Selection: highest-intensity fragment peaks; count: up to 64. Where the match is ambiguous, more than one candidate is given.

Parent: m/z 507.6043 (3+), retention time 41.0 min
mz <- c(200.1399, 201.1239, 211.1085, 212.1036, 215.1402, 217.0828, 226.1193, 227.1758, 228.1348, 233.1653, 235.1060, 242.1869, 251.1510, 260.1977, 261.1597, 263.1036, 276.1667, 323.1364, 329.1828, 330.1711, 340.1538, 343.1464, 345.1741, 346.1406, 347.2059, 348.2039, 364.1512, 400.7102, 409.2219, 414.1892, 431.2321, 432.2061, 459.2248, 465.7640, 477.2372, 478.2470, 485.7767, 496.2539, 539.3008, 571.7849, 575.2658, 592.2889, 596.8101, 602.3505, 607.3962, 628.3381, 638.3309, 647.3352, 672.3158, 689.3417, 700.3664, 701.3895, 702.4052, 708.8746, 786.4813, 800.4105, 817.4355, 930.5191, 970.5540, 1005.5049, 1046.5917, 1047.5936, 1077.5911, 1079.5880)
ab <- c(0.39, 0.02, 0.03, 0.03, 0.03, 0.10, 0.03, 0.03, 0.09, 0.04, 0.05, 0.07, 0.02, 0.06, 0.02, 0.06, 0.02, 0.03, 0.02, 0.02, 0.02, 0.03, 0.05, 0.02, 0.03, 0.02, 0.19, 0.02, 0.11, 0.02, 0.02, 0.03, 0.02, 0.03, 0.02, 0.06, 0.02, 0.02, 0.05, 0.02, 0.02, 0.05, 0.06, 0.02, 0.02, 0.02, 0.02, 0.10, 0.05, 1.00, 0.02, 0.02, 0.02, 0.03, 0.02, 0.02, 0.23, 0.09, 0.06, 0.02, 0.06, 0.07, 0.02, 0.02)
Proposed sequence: NLTDFLKPNMATR (secure, 99%)
Mods: none | Calculated monoisotopic mass: 1519.7817 Da | Explained intensity: 81% | Backbone bonds with an ion: 10 of 12 | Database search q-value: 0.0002 | Residues whose order the peaks leave open: N1-L2, T12-R13
What each peak is: 276.1667 y2; 347.2059 y3; 478.2470 y4; 592.2889 y5; 689.3417 y6; 345.1741 y6^2; 817.4355 y7; 409.2219 y7^2; 930.5191 y8; 465.7640 y8^2; 1077.5911 y9; 539.3008 y9^2; 596.8101 y10^2; 647.3352 y11^2; 228.1348 b2; 329.1828 b3; 575.2658 y5-17; 672.3158 y6-17; 800.4105 y7-17; 400.7102 y7-17^2; 638.3309 y11-18^2; 211.1085 b2-17; 200.1399 a2; 212.1036 internal PN; 215.1402 internal LT; 217.0828 internal TD; 233.1653 internal FL-28; 235.1060 internal DF-28; 242.1869 internal LK; 261.1597 internal FL; 263.1036 internal DF; 343.1464 internal PNM; 346.1406 internal TDF-18; 364.1512 internal TDF; 477.2372 internal LTDF

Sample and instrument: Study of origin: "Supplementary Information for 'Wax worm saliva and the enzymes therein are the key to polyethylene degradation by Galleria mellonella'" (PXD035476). Species of origin: Galleria mellonella. Recorded for this sample: material: saliva; time: larva; medium: beeswax. The proteins underwent trypsin digestion. Acquisition was done on Q Exactive HF.